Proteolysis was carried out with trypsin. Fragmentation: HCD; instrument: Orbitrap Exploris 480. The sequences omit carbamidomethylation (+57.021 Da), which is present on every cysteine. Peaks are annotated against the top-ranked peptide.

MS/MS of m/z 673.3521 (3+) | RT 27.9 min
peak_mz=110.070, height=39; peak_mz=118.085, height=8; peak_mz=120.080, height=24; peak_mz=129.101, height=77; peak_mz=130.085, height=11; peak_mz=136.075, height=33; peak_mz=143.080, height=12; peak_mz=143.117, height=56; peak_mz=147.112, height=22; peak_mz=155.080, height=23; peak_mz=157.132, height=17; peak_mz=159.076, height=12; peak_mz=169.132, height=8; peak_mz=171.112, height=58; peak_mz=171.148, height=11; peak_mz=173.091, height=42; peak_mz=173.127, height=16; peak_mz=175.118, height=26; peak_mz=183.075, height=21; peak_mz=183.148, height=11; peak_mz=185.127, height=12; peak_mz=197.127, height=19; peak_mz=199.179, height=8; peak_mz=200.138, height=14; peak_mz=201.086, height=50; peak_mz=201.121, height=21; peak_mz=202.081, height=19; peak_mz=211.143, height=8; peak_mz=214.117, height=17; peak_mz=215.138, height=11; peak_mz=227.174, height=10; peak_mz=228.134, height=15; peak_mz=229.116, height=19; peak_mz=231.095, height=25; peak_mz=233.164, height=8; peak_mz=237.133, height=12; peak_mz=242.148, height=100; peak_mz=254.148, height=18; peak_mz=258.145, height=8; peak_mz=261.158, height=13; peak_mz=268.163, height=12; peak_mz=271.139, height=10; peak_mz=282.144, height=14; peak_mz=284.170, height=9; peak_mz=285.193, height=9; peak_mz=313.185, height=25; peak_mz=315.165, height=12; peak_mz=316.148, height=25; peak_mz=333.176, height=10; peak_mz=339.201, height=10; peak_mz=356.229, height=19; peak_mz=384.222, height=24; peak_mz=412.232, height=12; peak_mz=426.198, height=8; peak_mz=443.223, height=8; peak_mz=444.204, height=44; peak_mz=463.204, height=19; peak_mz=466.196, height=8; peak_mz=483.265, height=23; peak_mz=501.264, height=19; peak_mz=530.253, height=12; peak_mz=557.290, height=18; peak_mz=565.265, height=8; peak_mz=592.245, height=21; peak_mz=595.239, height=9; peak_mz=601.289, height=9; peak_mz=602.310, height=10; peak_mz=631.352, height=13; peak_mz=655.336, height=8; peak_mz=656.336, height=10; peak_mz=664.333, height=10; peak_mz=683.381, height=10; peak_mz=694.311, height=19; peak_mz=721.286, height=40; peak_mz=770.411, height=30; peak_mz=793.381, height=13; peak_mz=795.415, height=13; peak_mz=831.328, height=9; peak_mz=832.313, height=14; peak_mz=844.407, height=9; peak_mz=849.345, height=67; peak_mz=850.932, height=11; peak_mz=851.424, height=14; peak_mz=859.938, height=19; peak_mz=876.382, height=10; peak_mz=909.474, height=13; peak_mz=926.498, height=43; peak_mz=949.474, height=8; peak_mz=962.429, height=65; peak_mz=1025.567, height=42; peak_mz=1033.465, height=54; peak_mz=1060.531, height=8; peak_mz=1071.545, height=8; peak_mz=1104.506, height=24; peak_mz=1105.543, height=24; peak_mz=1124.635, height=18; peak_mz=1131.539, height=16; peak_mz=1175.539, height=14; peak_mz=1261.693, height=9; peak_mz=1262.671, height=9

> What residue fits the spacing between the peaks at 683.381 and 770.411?
The interval measures 87.030 and matches serine (S), residue mass 87.032.

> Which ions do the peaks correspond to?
{"147.112": "y1 +K", "284.170": "y2 +H", "412.232": "y4 +AG", "483.265": "y5 +A", "683.381": "y7 +SL", "770.411": "y8 +S", "926.498": "y10 +GV", "1025.567": "y11 +V", "1124.635": "y12 +V", "1261.693": "y13 +H", "631.352": "y13^2+", "795.415": "y16^2+ +NDV", "859.938": "y17^2+ +E", "909.474": "y18^2+ +V", "201.086": "b2 +EA", "129.101": "y1-18", "130.085": "y1-17", "850.932": "y17-18^2+", "851.424": "y17-17^2+", "183.075": "b2-18", "282.144": "b3-18", "876.382": "b8-18", "1131.539": "b11-18", "173.091": "a2", "313.185": "LAAG internal", "110.070": "immonium H"}

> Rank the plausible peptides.
EAVENDVHVVGVSSLAAGHK - very high

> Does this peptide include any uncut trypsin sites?
No.

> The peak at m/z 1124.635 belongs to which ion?
Peak m/z 1124.635 -> y12: the last 12 residues (VVGVSSLAAGHK), charge 1+.

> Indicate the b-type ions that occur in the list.
b2.